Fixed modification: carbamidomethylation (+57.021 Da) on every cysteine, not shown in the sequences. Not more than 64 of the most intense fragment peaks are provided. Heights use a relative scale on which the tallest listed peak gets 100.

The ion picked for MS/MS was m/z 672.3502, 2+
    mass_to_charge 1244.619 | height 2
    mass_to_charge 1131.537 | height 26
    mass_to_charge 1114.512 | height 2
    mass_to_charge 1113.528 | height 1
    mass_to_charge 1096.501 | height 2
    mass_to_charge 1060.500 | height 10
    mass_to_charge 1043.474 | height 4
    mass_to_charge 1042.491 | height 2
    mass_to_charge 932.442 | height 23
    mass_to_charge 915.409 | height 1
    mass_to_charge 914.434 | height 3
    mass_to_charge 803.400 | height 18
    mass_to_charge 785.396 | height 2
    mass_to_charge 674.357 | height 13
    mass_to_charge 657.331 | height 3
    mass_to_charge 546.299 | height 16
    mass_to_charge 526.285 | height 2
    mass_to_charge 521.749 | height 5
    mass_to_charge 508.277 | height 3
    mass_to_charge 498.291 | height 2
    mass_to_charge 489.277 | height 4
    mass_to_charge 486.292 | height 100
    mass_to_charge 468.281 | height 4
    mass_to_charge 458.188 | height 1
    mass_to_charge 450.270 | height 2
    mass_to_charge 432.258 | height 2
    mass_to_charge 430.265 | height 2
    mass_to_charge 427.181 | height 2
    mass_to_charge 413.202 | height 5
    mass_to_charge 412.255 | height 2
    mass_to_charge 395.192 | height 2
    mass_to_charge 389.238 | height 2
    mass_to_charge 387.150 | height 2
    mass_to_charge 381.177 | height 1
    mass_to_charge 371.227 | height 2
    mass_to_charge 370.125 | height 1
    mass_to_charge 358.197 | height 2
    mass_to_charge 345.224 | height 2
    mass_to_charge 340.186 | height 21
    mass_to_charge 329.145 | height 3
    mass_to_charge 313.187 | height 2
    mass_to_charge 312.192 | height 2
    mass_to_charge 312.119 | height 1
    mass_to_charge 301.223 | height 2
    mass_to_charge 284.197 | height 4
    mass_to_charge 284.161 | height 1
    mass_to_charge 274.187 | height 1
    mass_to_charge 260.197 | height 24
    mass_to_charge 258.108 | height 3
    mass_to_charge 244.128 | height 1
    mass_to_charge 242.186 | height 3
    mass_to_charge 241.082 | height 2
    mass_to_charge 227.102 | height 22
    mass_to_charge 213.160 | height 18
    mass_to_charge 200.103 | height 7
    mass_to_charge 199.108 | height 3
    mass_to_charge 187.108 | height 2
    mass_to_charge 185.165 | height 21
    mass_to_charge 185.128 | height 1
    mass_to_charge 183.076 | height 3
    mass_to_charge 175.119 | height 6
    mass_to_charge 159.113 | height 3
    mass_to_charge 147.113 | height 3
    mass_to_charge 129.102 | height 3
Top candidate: VLAQEEQGGSAVR, 0.99
Modified residues: none; Chemical formula: C55H94N18O21; Precursor mass error: +1.3 ppm; Organism: Homo sapiens; Residues whose order the peaks leave open: none
Fragment matches: y1 = 175.12 | LA internal = 185.13 | a2 = 185.17 | AQ internal = 200.10 | b2 = 213.16 | QE internal = 258.11 | y2 = 274.19 | b3 = 284.20 | LAQ internal = 313.19 | AQE internal = 329.15 | y3 = 345.22 | QEE internal = 387.15 | b4 = 412.26 | y4 = 432.26 | AQEE internal = 458.19 | y5 = 489.28 | y10-H2O 2+ = 521.75 | y6 = 546.30 | y7-NH3 = 657.33 | y7 = 674.36 | y8-H2O = 785.40 | y8 = 803.40 | y9-H2O = 914.43 | y9-NH3 = 915.41 | y9 = 932.44 | y10-H2O = 1042.49 | y10-NH3 = 1043.47 | y10 = 1060.50 | y11-H2O = 1113.53 | y11-NH3 = 1114.51 | y11 = 1131.54 | y12 = 1244.62

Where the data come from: The sample was sourced from Homo sapiens. Recorded for this sample: clinical group: histologically normal; time: adult; material: B cells; extract: basic reversed-phase peptide fractionation; method: basic reversed-phase fractionation, LTQ Orbitrap Elite; fraction: 19. Peptide fragmentation: HCD.